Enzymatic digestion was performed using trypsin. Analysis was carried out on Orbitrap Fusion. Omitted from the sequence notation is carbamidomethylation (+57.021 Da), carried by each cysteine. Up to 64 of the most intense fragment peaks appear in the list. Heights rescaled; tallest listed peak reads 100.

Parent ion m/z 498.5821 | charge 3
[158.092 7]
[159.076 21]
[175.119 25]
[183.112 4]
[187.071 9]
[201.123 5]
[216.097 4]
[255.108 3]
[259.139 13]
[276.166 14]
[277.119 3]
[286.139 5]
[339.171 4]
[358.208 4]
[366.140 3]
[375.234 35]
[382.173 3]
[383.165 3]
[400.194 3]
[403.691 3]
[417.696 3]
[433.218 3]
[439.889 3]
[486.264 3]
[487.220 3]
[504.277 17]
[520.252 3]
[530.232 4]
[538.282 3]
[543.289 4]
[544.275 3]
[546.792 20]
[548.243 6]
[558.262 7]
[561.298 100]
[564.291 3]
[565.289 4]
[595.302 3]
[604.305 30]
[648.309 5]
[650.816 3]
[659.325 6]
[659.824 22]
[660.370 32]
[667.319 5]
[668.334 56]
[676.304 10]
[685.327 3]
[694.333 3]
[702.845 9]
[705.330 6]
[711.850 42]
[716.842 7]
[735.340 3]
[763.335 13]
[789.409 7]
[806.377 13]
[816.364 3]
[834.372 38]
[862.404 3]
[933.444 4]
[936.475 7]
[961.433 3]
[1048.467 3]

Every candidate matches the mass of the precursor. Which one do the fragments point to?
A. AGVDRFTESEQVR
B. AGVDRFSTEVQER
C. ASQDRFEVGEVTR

ASQDRFEVGEVTR, listed as C. Compare the matched b and y ions: 2 for A, 2 for B and 17 for C.

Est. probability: 99%
Peak assignments:
158.09 → y1-NH3
159.08 → b2
175.12 → y1
183.11 → int(VT-H2O)
187.07 → int(GE)
201.12 → int(VT)
216.10 → int(SQ)
259.14 → a3
276.17 → y2
277.12 → int(FE)
286.14 → int(EVG)
358.21 → y3-NH3
375.23 → y3
400.19 → int(QDR)
433.22 → int(RFE)
486.26 → y4-H2O
487.22 → b9-NH3^2+
504.28 → y4
538.28 → y9-NH3^2+
543.29 → y5-H2O
544.28 → y5-NH3
546.79 → y9^2+
548.24 → int(DRFE)
558.26 → b5
561.30 → y5
595.30 → y10-H2O^2+
604.31 → y10^2+
659.33 → y11-H2O^2+
659.82 → y11-NH3^2+
660.37 → y6
668.33 → y11^2+
702.85 → y12-H2O^2+
705.33 → b6
711.85 → y12^2+
789.41 → y7
806.38 → a7
816.36 → b7-H2O
834.37 → b7
933.44 → b8
936.48 → y8